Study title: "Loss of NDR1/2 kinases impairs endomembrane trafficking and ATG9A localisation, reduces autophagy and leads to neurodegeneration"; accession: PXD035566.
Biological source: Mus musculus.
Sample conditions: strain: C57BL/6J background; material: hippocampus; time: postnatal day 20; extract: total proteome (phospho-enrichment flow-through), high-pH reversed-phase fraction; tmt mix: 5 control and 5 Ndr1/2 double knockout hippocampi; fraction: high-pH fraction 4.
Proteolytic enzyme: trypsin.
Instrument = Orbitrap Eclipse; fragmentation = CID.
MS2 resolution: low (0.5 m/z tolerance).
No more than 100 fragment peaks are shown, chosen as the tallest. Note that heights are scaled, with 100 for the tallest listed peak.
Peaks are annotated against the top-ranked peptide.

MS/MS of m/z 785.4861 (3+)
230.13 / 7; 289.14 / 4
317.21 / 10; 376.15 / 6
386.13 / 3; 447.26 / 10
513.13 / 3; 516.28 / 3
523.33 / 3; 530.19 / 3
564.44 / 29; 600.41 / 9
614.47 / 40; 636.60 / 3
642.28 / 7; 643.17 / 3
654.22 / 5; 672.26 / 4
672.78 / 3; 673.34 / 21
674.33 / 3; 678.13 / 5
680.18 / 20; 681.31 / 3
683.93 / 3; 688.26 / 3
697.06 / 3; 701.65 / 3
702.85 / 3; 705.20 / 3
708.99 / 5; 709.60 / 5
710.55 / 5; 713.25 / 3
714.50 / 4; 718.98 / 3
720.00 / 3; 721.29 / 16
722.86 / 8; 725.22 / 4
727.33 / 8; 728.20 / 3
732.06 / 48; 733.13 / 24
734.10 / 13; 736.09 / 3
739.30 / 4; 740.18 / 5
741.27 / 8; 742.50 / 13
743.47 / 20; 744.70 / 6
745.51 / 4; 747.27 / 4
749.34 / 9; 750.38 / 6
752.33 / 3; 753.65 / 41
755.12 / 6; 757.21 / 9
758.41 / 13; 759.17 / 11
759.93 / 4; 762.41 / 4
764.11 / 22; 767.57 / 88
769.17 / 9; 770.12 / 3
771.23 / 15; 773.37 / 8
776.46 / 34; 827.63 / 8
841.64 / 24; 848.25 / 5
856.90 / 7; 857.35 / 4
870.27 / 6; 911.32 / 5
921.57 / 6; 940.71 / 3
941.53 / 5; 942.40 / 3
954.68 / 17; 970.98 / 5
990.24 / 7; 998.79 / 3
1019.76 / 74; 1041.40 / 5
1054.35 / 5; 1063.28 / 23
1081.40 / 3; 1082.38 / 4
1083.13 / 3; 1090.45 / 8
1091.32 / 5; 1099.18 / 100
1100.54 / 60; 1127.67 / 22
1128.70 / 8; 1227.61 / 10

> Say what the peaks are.
376.15 is y1, 447.26 is y2, 673.34 is y4, 1127.67 is y6, 564.44 is y6^2, 921.57 is y10^2, 1019.76 is y12^2, 680.18 is y12^3, 317.21 is b1, 513.13 is b3, 642.28 is b4, 771.23 is b5, 1227.61 is b7, 614.47 is b7^2, 841.64 is b9^2, 954.68 is b11^2, 743.47 is y7^2 or a5, 643.17 is b4+i, 674.33 is y4+i, 1128.70 is y6+i

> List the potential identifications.
#1 [+229.1629]-SPVEEVK[+229.1629]PK[+229.1629]PEAK[+229.1629]	99%